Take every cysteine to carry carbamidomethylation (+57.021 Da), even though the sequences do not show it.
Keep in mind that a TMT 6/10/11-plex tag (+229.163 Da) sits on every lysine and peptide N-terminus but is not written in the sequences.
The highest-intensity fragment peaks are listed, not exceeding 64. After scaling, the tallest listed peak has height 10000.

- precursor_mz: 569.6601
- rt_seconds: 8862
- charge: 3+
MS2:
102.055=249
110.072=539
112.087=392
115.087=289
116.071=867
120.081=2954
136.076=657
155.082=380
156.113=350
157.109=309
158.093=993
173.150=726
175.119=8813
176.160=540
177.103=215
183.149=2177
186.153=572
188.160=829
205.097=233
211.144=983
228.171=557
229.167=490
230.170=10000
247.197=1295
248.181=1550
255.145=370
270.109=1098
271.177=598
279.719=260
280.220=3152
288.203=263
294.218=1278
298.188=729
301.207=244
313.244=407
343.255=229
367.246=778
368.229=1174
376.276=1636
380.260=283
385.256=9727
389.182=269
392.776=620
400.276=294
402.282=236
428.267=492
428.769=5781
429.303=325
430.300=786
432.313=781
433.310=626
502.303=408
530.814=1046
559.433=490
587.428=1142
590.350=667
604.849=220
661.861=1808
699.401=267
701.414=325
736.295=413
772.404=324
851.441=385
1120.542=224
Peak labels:
y1 +R: 175.119
y2 +L: 288.203
y3 +P: 385.256
y7: 851.441
y10 +PGD: 1120.542
b1 +K: 587.428
b1^2: 294.218
b4^2 +PGD: 428.769
b5^2 +F: 502.303
b6^2 +G: 530.814
b8^2 +FD: 661.861
y1-H2O: 157.109
y1-NH3: 158.093
y2-NH3: 271.177
y3-H2O: 367.246
y3-NH3: 368.229
a1: 559.433
internal PG: 155.082
internal FG-CO: 177.103
internal PL-CO: 183.149
internal FG: 205.097
internal PL: 211.144
internal PGD: 270.109
imm(R-NH3): 112.087
imm(F): 120.081
cleaved tag: 230.170
Putative peptide: KPGDFGFDPLR
Posterior probability: 99%
Backbone bonds with an ion: 7 of 10 | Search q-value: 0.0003 | Source protein: Light harvesting protein (Lhcf2, R1ED82) | Stretches of unproven order: P2-D4, F7-D8

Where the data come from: The biological material was derived from Emiliania huxleyi. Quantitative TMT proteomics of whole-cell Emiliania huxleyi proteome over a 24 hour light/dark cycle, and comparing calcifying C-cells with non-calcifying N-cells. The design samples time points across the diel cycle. Proteolysis: trypsin. Instrument = Q Exactive HF; fragmentation = HCD.